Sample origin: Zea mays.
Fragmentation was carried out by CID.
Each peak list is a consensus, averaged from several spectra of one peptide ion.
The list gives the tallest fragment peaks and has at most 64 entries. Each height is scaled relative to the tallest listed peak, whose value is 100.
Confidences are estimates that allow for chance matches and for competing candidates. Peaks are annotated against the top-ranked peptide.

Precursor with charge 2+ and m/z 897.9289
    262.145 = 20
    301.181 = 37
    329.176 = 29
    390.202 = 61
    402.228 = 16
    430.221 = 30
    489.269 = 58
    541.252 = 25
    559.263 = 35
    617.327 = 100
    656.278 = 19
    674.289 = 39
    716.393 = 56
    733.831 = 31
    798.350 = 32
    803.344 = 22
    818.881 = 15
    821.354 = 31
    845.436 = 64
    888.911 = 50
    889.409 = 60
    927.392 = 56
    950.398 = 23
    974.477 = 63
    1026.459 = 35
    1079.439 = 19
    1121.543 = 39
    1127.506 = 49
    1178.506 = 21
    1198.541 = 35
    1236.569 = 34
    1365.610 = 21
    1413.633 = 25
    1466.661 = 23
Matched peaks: 262.145 = y2 | 390.202 = y3 | 489.269 = y4 | 617.327 = y5 | 716.393 = y6 | 845.436 = y7 | 974.477 = y8 | 1121.543 = y9 | 1236.569 = y10 | 1365.610 = y11 | 1466.661 = y12 | 733.831 = y12^2 | 818.881 = y14^2 | 329.176 = b4 | 430.221 = b5 | 559.263 = b6 | 674.289 = b7 | 821.354 = b8 | 950.398 = b9 | 1079.439 = b10 | 1178.506 = b11 | 541.252 = b6-H2O | 656.278 = b7-H2O | 803.344 = b8-H2O | 301.181 = a4 | 402.228 = a5 | 888.911 = precursor-H2O^2 | 889.409 = precursor-NH3^2
Peptide: GTGITEDFEEVQVQSR
Chance of being right: 99%
Molecular formula: C75H119N21O30 | Share of listed intensity explained: 82% | Backbone bonds with an ion: 12 of 15 | Residues the ladder does not order: G1-T2, G3-I4, S15-R16